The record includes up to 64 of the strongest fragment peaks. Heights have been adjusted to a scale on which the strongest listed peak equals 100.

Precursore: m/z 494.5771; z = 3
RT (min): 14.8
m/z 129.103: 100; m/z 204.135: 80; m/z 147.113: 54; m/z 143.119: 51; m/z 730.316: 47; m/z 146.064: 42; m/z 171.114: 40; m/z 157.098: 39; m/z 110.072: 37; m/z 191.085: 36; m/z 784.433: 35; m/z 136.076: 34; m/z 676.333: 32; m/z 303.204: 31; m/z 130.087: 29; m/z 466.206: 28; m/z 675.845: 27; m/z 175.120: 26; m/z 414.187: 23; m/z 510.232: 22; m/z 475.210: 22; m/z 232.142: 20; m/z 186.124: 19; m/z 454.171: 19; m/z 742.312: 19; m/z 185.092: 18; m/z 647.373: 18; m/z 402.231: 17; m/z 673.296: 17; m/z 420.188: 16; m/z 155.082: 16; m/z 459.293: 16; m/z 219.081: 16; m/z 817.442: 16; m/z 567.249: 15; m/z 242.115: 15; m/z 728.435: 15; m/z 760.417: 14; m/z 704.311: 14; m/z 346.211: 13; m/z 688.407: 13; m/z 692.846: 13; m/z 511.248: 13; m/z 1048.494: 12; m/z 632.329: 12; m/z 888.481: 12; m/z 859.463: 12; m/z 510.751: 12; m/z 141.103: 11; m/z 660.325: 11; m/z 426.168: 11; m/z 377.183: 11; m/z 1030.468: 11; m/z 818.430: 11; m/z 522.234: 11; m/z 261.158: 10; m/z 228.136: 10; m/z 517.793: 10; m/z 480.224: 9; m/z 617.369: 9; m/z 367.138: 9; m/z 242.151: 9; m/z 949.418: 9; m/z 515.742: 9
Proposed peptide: MSGGDHIHSGTVVGK - secure
Modifications: none | Elemental formula: C61H100N20O21S | Calculated monoisotopic mass: 1480.7093 Da | Error: +0.1 ppm | Intensity explained: 36% | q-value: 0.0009 | Observed mass: 1480.709 Da
Fragment assignments: 110.072 Imm-H | 129.103 y1-H2O | 130.087 y1-NH3 | 147.113 y1 | 186.124 y2-H2O | 191.085 a2 | 204.135 y2 | 219.081 b2 | 303.204 y3 | 367.138 GGDH internal | 517.793 y10^2 | 632.329 y13^2 | 647.373 y7 | 675.845 y14^2 | 784.433 y8

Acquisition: Proteins were proteolysed with trypsin. The experiment used HCD for fragmentation.